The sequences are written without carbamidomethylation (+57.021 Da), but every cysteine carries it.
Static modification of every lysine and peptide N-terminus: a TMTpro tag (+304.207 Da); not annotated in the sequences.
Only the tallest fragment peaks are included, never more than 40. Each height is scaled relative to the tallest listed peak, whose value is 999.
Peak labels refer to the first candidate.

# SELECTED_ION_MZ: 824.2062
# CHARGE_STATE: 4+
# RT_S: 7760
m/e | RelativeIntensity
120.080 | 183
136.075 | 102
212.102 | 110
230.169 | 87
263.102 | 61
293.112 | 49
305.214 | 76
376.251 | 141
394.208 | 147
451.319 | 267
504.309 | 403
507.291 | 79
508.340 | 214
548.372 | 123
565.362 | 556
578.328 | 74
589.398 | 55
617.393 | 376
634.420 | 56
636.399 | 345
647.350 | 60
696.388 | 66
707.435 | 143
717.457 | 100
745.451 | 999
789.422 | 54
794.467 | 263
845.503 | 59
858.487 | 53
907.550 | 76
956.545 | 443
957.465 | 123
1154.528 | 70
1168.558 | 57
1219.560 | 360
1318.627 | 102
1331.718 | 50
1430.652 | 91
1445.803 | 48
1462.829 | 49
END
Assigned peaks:
  451.319 y_1
  508.340 y_2
  565.362 y_3
  636.399 y_4
  707.435 y_5
  794.467 y_6
  907.550 y_7
  376.251 b_1
  504.309 b_2
  617.393 b_3
  745.451 b_4
  956.545 b_6
  1462.829 b_11
  1445.803 b_11-NH3
  589.398 a_3
  717.457 a_4
  212.102 int(PN)
  263.102 int(FD)
  293.112 int(YE)
  394.208 int(PPAQ)
  507.291 int(PPAQL)
  578.328 int(PPAQLA)
  120.080 imm(F)
  136.075 imm(Y)
  305.214 intact tag
Suggested sequence: AQLQPNPPAQLASYEFDVLISAAGGK
Confidence in the match: 99%
Mods: only the fixed ones | Precursor error: +0.1 ppm | Matched intensity: 79% | Protein's organism: Mus musculus | Neutral mass: 3292.796 Da | Stretches of unproven order: P5-N6, P7-L11, A12-L19

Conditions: The sample derives from Mus musculus. Sample conditions: material: chondrocytes; extract: total protein (unenriched); fraction: 09. Proteolysis: trypsin. Spectrometer: Orbitrap Fusion Lumos.